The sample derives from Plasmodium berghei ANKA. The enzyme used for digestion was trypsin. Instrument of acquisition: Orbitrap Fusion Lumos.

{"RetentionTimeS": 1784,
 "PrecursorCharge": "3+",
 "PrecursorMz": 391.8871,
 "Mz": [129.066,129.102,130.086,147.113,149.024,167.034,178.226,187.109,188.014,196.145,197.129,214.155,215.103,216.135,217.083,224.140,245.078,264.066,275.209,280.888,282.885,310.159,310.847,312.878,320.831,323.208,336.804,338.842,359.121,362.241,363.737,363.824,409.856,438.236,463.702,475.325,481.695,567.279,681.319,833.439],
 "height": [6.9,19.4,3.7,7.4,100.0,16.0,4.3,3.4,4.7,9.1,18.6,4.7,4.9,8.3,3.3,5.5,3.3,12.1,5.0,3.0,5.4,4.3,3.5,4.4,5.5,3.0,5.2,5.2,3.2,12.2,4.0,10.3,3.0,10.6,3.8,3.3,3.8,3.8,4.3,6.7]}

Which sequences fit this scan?
QIVDENISKK (almost certain)

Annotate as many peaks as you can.
y1-H2O 129.10
y3 362.24
b4-H2O 438.24
y1 147.11
y7 833.44
b2-H2O 224.14
y2 275.21
a2 214.16
b6-H2O 681.32
b5-H2O 567.28
y1-NH3 130.09
y4 475.33
int DEN 359.12
b3-H2O 323.21

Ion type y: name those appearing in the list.
y1, y2, y3, y4 and y7.

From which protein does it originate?
Structural maintenance of chromosomes protein (PBANKA_1108700, A0A509ALR5), residues 1031 to 1040.

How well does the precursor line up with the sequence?
The m/z calculates to 391.8873, so the error is -0.5 ppm.

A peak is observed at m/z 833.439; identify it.
The peak at m/z 833.439 is the ion y7, which here means the last 7 residues (DENISKK), charge 1+.